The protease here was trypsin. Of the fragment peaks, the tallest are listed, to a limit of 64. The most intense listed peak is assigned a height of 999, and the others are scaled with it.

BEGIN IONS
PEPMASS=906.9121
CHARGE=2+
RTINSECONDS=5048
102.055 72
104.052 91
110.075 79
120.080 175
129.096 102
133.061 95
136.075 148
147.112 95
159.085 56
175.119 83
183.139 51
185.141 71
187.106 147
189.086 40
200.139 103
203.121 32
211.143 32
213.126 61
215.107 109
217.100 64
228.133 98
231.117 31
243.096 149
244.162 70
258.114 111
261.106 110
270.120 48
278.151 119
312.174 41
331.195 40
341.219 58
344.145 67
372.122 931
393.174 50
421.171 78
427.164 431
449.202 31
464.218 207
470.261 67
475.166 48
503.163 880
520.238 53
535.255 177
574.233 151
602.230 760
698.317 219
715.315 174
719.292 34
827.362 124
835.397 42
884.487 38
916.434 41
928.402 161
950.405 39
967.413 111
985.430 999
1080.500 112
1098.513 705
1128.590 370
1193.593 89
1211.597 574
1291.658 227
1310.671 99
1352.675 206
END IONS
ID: [-17.0265]-QMEMVILGTEYAGEMK (prob. 0.99)
Modifications: cyclisation to pyroglutamate on the N-terminus; Formula: C78H125N17O26S3; Calculated monoisotopic mass: 1811.8144 Da; Mass error: -2.6 ppm; Backbone bonds with an ion: 12 of 15; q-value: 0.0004; Precursor neutral mass: 1811.810 Da
Fragment ions: imm E (102.06) | imm M (104.05) | imm Y (136.08) | y1 (147.11) | internal MV-28 (203.12) | internal MV (231.12) | y2 (278.15) | b3 (372.12) | internal EYAG (421.17) | y4 (464.22) | a4 (475.17) | b4 (503.16) | y5 (535.26) | a5 (574.23) | b5 (602.23) | y6 (698.32) | b6 (715.32) | y7 (827.36) | y8 (928.40) | y9-18 (967.41) | y9 (985.43) | y10-18 (1080.50) | y10 (1098.51) | y11-18 (1193.59) | y11 (1211.60) | y12 (1310.67)